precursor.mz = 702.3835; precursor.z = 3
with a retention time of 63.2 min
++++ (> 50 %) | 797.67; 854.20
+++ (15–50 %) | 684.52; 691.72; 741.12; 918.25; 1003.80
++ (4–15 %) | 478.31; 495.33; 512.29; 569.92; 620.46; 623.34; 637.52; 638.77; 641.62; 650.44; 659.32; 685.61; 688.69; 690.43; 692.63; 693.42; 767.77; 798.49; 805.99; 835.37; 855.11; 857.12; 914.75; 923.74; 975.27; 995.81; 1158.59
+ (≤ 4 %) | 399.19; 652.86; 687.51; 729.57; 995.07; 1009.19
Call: VGNQILIQTFRPDYAEIK (0.99)
Molecular formula: C96H153N25O28 | Theoretical neutral mass: 2104.1317 Da | Mass error: -1.4 ppm | Matched intensity: 65% | Protein: 1,4-alpha-glucan branching enzyme (SAMN02745229_00033, A0A1M5PM82) | Protein positions: 34-51
Annotation:
m/z 623.34: y5
m/z 835.37: y7
m/z 620.46: y10++
m/z 741.12: y12++
m/z 797.67: y13++
m/z 854.20: y14++
m/z 918.25: y15++
m/z 975.27: y16++
m/z 650.44: y16+++
m/z 1003.80: y17++
m/z 399.19: b4
m/z 512.29: b5
m/z 923.74: b16++
m/z 495.33: b5-NH3
m/z 684.52: y11++ or b12++

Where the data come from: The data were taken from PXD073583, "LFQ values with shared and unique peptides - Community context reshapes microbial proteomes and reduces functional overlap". Conditions of this sample: medium: YCFA medium. The digesting enzyme was trypsin. Method used for fragmentation: CID. Low-resolution MS/MS; allow 0.5 m/z on fragment masses.